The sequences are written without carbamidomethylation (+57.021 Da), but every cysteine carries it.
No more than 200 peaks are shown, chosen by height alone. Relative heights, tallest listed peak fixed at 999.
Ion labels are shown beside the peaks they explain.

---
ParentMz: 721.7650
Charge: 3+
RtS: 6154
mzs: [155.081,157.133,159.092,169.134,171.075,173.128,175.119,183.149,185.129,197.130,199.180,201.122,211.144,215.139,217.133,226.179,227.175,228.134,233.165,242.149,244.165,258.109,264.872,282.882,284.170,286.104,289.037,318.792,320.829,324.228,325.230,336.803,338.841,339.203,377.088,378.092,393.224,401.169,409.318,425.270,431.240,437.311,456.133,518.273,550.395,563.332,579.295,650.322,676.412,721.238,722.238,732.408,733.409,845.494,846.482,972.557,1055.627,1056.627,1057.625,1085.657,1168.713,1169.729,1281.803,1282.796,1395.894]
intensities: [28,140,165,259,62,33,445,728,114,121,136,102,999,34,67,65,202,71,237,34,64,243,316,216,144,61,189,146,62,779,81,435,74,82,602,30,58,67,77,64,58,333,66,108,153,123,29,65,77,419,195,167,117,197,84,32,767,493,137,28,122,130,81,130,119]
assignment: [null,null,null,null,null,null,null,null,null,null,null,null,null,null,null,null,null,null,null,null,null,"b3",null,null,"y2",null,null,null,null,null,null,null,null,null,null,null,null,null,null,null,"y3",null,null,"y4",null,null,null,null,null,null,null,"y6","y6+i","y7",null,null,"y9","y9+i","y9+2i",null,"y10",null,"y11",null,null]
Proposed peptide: AADSTPLLIILPILTLSFHK
Assignment confidence: 0.90
Mods: none | Calculated mass: 2162.2715 Da | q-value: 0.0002 | Observed mass: 2162.273 Da

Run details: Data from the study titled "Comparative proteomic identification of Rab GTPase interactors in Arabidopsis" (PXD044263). Taxon: Arabidopsis thaliana. Experimental condition: strain: Col-0; material: roots; treatment: naphthyl acetic acid; dose: 5 µM; time: 3 days after treatment (17 days growth); medium: 0.3x Murashige and Skoog, 1% sucrose, liquid; extract: anti-GFP co-immunoprecipitation of crosslinked microsomes. Enzymatic digestion was performed using trypsin. Acquisition was done on Q Exactive.